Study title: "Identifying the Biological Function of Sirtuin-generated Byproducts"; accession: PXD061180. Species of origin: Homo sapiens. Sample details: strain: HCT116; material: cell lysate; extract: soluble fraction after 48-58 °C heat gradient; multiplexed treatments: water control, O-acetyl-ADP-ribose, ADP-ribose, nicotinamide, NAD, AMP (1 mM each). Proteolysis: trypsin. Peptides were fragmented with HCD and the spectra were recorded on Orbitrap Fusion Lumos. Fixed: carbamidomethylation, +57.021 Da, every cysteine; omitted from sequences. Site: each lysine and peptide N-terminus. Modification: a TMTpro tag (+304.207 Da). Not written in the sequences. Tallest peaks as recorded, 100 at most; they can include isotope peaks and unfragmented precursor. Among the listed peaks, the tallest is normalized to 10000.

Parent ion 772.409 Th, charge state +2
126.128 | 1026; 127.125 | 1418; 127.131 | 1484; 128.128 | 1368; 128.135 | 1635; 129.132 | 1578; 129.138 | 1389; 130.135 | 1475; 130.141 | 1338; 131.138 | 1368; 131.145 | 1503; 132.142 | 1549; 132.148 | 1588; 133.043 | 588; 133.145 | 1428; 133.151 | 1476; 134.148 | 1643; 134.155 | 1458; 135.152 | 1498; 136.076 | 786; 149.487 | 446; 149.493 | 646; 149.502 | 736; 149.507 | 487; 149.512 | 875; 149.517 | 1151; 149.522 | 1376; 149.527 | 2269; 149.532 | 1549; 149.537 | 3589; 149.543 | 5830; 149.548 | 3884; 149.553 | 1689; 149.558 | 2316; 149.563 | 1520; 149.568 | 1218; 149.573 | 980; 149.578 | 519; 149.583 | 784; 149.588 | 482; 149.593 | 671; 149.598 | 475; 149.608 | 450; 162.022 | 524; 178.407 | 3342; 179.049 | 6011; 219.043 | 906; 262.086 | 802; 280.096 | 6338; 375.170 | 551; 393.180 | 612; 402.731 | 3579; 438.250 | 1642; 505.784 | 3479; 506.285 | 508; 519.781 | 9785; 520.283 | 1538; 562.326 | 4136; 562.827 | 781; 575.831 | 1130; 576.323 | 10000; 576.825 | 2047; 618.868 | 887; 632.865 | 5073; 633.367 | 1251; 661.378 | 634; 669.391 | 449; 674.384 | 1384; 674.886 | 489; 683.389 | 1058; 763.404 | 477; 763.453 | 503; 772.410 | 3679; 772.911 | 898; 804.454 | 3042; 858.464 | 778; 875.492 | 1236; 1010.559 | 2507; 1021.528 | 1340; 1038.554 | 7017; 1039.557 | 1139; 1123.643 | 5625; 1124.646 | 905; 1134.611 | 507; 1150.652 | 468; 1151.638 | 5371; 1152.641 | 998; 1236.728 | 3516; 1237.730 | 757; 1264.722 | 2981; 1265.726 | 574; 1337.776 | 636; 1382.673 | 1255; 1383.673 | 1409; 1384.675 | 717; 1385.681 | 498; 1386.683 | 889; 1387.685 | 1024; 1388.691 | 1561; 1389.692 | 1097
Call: RVEDAYILTC
ID confidence: 99%
Modified residues: only the fixed ones; Formula: C61[13C]7H111N15[15N]2O21S; Monoisotopic mass: 1542.8037 Da; Matched intensity: 65%; Source protein: T-complex protein 1 subunit zeta (CCT6A, P40227); Protein's organism: Homo sapiens; Observed mass: 1542.803 Da
Ions assigned: reporter 126.13, reporter 127.13, reporter 127.13, reporter 128.13, reporter 128.14, reporter 129.13, reporter 129.14, reporter 130.14, reporter 130.14, reporter 131.14, reporter 131.15, reporter 132.14, reporter 132.15, immonium C(cam) 133.04, reporter 133.15, reporter 133.15, reporter 134.15, reporter 134.16, reporter 135.15, immonium Y 136.08, y1+ 179.05, y2-H2O+ 262.09, y2+ 280.10, y3-H2O+ 375.17, y3+ 393.18, b5++ 438.25, b6++ 519.78, b6++ 13C 520.28, b7++ 576.32, b7++ 13C 576.83, b8++ 632.87, b8++ 13C 633.37, b9-H2O++ 674.38, b9-H2O++ 13C 674.89, b9++ 683.39, parent-H2O++ 763.40, parent++ 772.41, parent++ 13C 772.91, b4+ 804.45, b5-NH3+ 858.46, b5+ 875.49, a6+ 1010.56, b6-NH3+ 1021.53, b6+ 1038.55, b6+ 13C 1039.56, a7+ 1123.64, a7+ 13C 1124.65, b7-NH3+ 1134.61, b7+ 1151.64, b7+ 13C 1152.64, a8+ 1236.73, a8+ 13C 1237.73, b8+ 1264.72, b8+ 13C 1265.73